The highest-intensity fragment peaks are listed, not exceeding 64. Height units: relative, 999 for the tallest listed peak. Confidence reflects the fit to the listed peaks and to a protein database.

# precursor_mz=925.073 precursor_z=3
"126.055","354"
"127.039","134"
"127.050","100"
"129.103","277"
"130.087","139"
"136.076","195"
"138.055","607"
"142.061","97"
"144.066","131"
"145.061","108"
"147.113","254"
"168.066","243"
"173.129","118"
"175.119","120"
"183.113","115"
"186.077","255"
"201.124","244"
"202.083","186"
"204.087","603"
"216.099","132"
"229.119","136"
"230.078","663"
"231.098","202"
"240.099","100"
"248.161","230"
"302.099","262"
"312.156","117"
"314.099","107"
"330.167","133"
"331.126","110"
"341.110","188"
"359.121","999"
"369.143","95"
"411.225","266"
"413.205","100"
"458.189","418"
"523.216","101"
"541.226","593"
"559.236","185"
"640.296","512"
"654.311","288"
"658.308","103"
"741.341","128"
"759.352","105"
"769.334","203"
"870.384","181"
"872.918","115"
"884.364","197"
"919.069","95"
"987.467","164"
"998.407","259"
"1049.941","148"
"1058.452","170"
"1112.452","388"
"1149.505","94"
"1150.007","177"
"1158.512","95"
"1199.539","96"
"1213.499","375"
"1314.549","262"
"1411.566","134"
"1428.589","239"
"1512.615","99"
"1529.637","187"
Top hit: (cam)-DGEVTVTEVEQTNTTNNDDGGEYTK
P(correct): 0.70
Other possibilities: none
Peak assignments:
"126.055","354" [unknown]
"127.039","134" [unknown]
"127.050","100" [unknown]
"129.103","277" [y1-H2O+]
"130.087","139" [y1-NH3+]
"136.076","195" [immonium Y]
"138.055","607" [unknown]
"142.061","97" [unknown]
"144.066","131" [unknown]
"145.061","108" [a1+]
"147.113","254" [y1+]
"168.066","243" [unknown]
"173.129","118" [int(VT-CO)]
"175.119","120" [unknown]
"183.113","115" [int(VT-H2O)]
"186.077","255" [unknown]
"201.124","244" [int(VT)]
"202.083","186" [a2+]
"204.087","603" [unknown]
"216.099","132" [int(TN)]
"229.119","136" [int(EV)]
"230.078","663" [b2+]
"231.098","202" [int(TE)]
"240.099","100" [unknown]
"248.161","230" [y2+]
"302.099","262" [unknown]
"312.156","117" [int(EVT-H2O)]
"314.099","107" [unknown]
"330.167","133" [int(EVT)]
"331.126","110" [a3+]
"341.110","188" [b3-H2O+]
"359.121","999" [b3+]
"369.143","95" [unknown]
"411.225","266" [y3+]
"413.205","100" [unknown]
"458.189","418" [b4+]
"523.216","101" [unknown]
"541.226","593" [b5-H2O+]
"559.236","185" [b5+]
"640.296","512" [b6-H2O+]
"654.311","288" [y6+]
"658.308","103" [b6+]
"741.341","128" [b7-H2O+]
"759.352","105" [b7+]
"769.334","203" [y7+]
"870.384","181" [b8-H2O+]
"872.918","115" [unknown]
"884.364","197" [y8+]
"919.069","95" [prec-H2O+++]
"987.467","164" [b9+]
"998.407","259" [y9+]
"1049.941","148" [y19-NH3++]
"1058.452","170" [y19++]
"1112.452","388" [y10+]
"1149.505","94" [y21-H2O++]
"1150.007","177" [y21-NH3++]
"1158.512","95" [y21++]
"1199.539","96" [y22-NH3++]
"1213.499","375" [y11+]
"1314.549","262" [y12+]
"1411.566","134" [y13-NH3+]
"1428.589","239" [y13+]
"1512.615","99" [y14-NH3+]
"1529.637","187" [y14+]

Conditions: This one is from Bombyx mori. Protease used: trypsin. Spectra from Q Exactive HF, fragmentation method HCD.